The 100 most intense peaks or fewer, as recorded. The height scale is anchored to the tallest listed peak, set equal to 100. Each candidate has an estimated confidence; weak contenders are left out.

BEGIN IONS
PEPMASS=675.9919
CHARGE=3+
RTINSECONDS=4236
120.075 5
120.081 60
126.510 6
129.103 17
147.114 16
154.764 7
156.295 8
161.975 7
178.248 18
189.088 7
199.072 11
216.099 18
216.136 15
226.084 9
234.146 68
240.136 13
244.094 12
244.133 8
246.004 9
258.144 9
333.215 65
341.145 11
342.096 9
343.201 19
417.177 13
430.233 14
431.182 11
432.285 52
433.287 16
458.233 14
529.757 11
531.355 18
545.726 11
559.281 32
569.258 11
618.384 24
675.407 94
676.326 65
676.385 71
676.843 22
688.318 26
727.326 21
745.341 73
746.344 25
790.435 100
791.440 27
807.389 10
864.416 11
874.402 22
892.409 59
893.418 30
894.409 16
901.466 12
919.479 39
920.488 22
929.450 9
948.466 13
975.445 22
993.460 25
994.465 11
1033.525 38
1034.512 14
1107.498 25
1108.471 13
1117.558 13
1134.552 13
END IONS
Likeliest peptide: KETAEEGFTNEDGSVVVSK
Est. probability: 0.99
Molecular formula: C85H136N22O35; Calculated mass: 2024.9538 Da; Mass error: +0.0 ppm; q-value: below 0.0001; Species: Caenorhabditis elegans; Measured neutral mass: 2024.954 Da
Fragment assignments: y8 790.435, b7 745.341, y2 234.146, y3 333.215, immonium F 120.081, b8 892.409, y4 432.285, y9 919.479, y10 1033.525, b5 559.281, b8 isotope 893.418, y8 isotope 791.440, b6 688.318, b7 isotope 746.344, b9 993.460, b10 1107.498, y6 618.384, b9-H2O 975.445, b8-H2O 874.402, y9 isotope 920.488, b7-H2O 727.326, GSVV internal 343.201, y5 531.355, TN internal 216.099, y1-H2O 129.103, y4 isotope 433.287, y1 147.114, y2-H2O 216.136, b4 430.233, b2-H2O 240.136, y9-H2O 901.466, NE internal 244.094, a8 864.416, ETAE internal 431.182, b9 isotope 994.465, b2 258.144, NE-H2O internal 226.084, GSV internal 244.133

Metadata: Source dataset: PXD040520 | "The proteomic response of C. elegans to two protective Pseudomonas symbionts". Taxon: Caenorhabditis elegans. Sample conditions: material: whole body; genotype: wild type; treatment: Pseudomonas lurida MYb11; time: 12 h post L4 (young adult); medium: peptone-free medium plates. The protease used was trypsin. Peptides were fragmented with HCD and the spectra were recorded on Orbitrap Fusion Lumos.